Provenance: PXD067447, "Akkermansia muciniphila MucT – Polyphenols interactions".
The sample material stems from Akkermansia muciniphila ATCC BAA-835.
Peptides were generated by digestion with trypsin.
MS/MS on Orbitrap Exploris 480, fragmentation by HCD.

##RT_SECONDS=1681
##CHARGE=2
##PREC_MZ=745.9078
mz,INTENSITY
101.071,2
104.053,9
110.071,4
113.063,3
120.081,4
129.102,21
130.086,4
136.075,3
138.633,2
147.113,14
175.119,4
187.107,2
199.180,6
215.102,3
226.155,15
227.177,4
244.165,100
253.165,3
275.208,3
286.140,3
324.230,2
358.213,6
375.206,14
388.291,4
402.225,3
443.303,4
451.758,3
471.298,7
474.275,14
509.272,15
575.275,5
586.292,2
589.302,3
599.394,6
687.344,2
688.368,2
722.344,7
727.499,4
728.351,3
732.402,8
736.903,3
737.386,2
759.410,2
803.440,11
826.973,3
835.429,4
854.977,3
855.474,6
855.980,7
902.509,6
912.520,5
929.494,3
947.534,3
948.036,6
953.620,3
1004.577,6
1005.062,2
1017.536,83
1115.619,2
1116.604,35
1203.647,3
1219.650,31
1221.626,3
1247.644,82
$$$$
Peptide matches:
- LREYGLAVDVMPK - almost certain
Modified residues: none
Formula: C67H111N17O19S
Backbone bonds with an ion: 8 of 12
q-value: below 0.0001
Protein's organism: Akkermansia muciniphila
Measured neutral mass: 1489.801 Da
Order taken from the database: L1-R2, E3-L6
Assigned peaks: 244.165 y2; 1017.536 b9; 1247.644 b11; 1116.604 b10; 1219.650 a11; 129.102 y1-H2O; 226.155 y2-H2O; 509.272 b9++; 147.113 y1; 375.206 y3; 474.275 y4; 803.440 b7; 104.053 imm(M); 732.402 b6; 902.509 b8; 130.086 y1-NH3; 589.302 y5; 451.758 b8++; 136.075 imm(Y); 215.102 int(VD); 253.165 b2-NH3; 1221.626 y11; 286.140 int(AVD); 402.225 b7++; 736.903 prec-H2O++; 737.386 prec-NH3++; 187.107 int(VD-CO); 759.410 y7; 688.368 y6